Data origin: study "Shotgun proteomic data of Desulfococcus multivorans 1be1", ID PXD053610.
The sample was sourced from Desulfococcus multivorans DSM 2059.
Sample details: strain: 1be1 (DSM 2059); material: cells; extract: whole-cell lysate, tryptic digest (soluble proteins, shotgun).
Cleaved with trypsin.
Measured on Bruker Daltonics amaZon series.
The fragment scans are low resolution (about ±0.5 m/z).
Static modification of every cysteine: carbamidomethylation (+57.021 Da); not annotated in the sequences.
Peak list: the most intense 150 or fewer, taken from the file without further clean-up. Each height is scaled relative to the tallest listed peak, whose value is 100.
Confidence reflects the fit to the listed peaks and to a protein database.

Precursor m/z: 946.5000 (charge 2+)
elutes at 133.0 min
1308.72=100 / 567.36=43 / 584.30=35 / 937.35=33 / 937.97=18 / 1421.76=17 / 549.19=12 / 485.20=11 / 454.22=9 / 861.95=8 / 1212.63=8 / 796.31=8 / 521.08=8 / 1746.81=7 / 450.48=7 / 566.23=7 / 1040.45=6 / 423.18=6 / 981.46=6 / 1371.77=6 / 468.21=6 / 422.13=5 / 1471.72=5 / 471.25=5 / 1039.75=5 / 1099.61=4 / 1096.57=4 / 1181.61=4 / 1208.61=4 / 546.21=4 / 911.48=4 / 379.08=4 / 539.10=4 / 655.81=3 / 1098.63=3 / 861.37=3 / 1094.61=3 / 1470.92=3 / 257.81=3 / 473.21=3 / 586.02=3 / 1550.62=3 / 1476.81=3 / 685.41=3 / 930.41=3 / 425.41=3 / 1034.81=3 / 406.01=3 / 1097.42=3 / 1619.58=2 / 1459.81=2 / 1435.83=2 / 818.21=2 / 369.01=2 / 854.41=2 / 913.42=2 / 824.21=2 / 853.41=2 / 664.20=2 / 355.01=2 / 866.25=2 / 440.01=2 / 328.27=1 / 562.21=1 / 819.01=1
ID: AVSNVLPN[+0.9840]GQLNYVFQK - 98%
Modifications: deamidation on N8; Chemical formula: C86H134N22O26; Calculated mass: 1890.9840 Da; Error: +0.8 ppm; Intensity explained: 64%; Neutral mass: 1890.985 Da; Order not fixed by the main ion series: A1-V2, N4-V5, P7-N8, F15-K17
Fragment matches: y11 = 1308.72; b6-NH3 = 567.36; b6 = 584.30; parent-H2O 2+ = 937.35; y12 = 1421.76; y9 2+ = 549.19; b5-NH3 = 454.22; b8 = 796.31; b6-H2O = 566.23; b10 = 981.46; b13 = 1371.77; y3 = 422.13; b5 = 471.25; y9 = 1096.57; b12 = 1208.61; y7 = 911.48; y15 2+ = 861.37; b11 = 1094.61; b14 = 1470.92; y9 iso1 = 1097.42; y14 2+ = 818.21; b9 = 853.41